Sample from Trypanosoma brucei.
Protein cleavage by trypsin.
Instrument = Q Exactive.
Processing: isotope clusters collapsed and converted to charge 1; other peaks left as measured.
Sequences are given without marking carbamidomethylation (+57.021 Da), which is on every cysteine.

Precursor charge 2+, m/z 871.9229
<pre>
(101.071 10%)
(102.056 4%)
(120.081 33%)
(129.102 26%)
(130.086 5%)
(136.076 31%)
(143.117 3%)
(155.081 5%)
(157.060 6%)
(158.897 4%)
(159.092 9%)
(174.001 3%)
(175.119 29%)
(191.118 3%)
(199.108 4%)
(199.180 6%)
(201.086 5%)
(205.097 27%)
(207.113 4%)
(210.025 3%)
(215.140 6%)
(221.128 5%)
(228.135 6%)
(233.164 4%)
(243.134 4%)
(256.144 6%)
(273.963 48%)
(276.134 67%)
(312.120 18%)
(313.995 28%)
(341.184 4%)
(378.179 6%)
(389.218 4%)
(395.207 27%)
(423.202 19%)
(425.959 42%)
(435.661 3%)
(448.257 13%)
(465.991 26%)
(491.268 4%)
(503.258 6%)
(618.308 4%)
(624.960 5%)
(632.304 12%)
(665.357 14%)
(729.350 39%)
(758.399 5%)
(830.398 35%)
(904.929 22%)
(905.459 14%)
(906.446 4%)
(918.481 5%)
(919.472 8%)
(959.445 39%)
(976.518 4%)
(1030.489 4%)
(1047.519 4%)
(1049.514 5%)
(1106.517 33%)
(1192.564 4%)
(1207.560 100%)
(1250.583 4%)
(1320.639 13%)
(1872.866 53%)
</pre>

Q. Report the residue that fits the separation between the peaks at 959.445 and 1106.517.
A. The residue matching the gap of 147.072 is phenylalanine (F), residue mass 147.068.

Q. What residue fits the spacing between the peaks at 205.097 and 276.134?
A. With a residue mass of 71.037, alanine (A) matches the gap of 71.037.

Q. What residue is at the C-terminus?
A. Arginine [R].

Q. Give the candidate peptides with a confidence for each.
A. GFAFITFETPEQAER
Chance of being right: 99%

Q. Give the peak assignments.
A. 175.119 = y(1), 503.258 = y(4), 632.304 = y(5), 729.350 = y(6), 830.398 = y(7), 959.445 = y(8), 1106.517 = y(9), 1207.560 = y(10), 1320.639 = y(11), 205.097 = b(2), 276.134 = b(3), 423.202 = b(4), 395.207 = a(4), 199.108 = internal TP, 201.086 = internal AE, 215.140 = internal IT, 101.071 = Imm-Q, 102.056 = Imm-E, 120.081 = Imm-F

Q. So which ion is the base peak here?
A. The peak at m/z 1207.560 belongs to y(10), i.e. the last 10 residues (TFETPEQAER), charge 1+.

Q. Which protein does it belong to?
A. RNA-binding protein, putative (Tb04.29M18.550, Q583K0), residues 228 to 242.

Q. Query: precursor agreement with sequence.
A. Taking 871.9229 as the calculated m/z, the error equals +0.1 ppm.

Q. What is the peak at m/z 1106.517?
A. What appears at m/z 1106.517 is y(9), namely the last 9 residues (FETPEQAER), charge 1+.